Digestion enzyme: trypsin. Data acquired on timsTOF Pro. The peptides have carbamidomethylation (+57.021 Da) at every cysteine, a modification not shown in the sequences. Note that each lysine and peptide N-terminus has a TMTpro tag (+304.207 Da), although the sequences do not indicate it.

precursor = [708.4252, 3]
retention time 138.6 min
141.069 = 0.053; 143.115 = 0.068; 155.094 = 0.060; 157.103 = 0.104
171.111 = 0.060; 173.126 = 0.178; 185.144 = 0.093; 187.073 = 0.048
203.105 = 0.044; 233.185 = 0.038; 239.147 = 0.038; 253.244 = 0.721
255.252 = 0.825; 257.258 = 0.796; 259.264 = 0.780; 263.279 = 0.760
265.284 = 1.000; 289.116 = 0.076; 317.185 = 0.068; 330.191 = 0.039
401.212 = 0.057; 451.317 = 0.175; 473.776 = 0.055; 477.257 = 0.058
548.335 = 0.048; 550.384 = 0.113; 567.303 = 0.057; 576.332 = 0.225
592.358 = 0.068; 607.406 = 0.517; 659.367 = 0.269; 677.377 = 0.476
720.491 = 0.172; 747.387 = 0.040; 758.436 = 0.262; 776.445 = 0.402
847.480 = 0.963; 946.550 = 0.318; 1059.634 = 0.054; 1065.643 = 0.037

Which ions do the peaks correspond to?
[(451.32, "y1 +K"), (550.38, "y2 +V"), (607.41, "y3 +G"), (720.49, "y4 +L"), (477.26, "b2 +DG"), (576.33, "b3 +V"), (677.38, "b4 +T"), (776.45, "b5 +V"), (847.48, "b6 +A"), (946.55, "b7 +V"), (1059.63, "b8 +I"), (659.37, "b4-18"), (758.44, "b5-18"), (548.34, "a3")]

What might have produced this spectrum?
1) DGVTVAVISGEALGVK | very high

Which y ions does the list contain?
y1, y2, y3 and y4.